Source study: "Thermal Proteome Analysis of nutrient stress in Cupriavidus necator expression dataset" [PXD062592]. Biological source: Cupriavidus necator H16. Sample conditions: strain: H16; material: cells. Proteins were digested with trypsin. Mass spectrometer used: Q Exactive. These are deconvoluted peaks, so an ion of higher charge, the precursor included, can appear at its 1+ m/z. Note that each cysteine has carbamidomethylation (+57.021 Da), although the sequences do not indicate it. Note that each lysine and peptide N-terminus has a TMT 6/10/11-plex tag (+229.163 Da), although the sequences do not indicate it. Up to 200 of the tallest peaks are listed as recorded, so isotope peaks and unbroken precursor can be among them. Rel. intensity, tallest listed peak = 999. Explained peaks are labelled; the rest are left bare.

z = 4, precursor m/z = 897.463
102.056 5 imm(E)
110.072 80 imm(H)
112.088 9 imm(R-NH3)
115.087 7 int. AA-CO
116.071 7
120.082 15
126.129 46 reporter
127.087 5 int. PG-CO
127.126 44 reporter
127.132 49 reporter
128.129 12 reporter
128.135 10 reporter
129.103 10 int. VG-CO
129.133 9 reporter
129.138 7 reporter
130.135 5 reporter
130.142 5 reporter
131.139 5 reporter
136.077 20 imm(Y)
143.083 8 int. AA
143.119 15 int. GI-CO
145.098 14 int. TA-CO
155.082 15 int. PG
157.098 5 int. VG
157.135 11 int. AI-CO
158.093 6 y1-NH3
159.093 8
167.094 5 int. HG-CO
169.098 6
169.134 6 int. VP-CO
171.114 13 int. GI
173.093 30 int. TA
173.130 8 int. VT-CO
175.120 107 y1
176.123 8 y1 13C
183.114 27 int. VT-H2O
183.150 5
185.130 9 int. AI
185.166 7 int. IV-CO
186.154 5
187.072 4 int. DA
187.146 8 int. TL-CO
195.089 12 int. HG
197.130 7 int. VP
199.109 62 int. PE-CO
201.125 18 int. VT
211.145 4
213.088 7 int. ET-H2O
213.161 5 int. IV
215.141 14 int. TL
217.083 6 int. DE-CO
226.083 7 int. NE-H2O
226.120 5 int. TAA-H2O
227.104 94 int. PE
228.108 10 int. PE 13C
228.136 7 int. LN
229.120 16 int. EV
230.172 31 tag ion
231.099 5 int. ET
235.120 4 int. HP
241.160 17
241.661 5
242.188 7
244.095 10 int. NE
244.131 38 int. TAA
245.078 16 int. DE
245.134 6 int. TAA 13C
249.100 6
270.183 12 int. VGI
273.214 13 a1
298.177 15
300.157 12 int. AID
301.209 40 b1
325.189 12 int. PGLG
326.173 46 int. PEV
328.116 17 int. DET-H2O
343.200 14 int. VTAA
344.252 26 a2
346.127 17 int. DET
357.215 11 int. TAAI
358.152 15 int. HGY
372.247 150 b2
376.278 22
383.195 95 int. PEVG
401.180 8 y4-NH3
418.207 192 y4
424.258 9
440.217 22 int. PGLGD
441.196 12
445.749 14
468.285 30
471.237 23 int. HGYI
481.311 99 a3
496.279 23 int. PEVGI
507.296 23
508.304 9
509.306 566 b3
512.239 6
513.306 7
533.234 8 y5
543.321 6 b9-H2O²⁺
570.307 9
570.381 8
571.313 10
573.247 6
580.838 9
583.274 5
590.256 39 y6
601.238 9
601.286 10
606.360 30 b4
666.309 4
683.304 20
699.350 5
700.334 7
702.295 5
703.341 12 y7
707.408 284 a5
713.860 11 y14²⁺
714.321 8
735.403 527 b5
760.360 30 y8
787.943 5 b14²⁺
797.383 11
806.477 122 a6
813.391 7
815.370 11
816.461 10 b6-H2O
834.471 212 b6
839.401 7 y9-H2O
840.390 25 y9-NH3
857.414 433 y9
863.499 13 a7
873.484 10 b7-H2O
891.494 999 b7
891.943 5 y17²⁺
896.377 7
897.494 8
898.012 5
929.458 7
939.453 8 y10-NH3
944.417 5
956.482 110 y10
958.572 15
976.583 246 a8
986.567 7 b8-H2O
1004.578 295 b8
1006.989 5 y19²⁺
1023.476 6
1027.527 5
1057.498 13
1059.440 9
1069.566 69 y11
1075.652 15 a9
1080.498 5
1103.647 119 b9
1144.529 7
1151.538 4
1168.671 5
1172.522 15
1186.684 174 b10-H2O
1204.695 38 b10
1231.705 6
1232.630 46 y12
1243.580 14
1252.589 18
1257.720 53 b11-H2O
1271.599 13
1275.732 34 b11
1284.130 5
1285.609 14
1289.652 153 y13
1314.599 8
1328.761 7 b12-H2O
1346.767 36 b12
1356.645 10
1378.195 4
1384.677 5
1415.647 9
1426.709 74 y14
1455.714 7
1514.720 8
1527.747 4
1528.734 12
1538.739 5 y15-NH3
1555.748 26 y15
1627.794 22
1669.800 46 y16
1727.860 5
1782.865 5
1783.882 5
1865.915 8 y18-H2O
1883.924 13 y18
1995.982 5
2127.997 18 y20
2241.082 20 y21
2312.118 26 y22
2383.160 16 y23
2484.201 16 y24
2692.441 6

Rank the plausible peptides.
#1 AAHPEVGIVTAAIDETLNEHGYIVPGLGDAGDR (confidence 99%)

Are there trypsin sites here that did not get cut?
Missed cleavages: none.

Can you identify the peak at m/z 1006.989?
For m/z 1006.989, the assignment is y19²⁺: the last 19 residues (ETLNEHGYIVPGLGDAGDR), charge 2+.

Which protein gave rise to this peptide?
Uracil phosphoribosyltransferase (upp, A0AAE5ZLC1), residues 191 to 223.

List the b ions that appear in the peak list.
b1, b2, b3, b4, b5, b6, b7, b8, b9, b10, b11, b12 and b14.